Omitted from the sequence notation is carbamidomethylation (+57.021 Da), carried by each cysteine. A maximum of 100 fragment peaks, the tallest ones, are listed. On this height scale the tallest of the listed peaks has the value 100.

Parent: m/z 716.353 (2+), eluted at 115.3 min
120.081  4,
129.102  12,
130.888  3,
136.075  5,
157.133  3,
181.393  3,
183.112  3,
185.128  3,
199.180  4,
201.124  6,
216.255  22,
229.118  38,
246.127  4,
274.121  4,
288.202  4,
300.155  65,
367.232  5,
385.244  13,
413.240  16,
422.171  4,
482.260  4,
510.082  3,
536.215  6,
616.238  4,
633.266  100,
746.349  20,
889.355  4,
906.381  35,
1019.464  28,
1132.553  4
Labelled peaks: 422.171 -> y3, 536.215 -> y4, 633.266 -> y5, 746.349 -> y6, 906.381 -> y7, 1019.464 -> y8, 1132.553 -> y9, 229.118 -> b2, 300.155 -> b3, 413.240 -> b4, 129.102 -> y1-H2O, 616.238 -> y5-NH3, 889.355 -> y7-NH3, 201.124 -> a2, 385.244 -> a4, 157.133 -> internal AL-CO, 185.128 -> internal AL, 246.127 -> internal IC-CO, 274.121 -> internal IC
Suggested sequence: LDALICIPNCDK
Conf.: high
Theoretical neutral mass: 1430.6898 Da
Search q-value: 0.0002
Observed mass: 1430.691 Da
Order not shown by the fragments: L1-D2, C10-K12

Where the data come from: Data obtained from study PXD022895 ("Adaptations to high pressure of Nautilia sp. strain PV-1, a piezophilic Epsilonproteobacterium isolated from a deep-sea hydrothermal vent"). The sample was taken from Nautilia sp. PV-1. Sample conditions: strain: PV-1; material: cells; genome: NZ_CP026530. Enzyme used for proteolysis: trypsin. These spectra were measured on Q Exactive HF.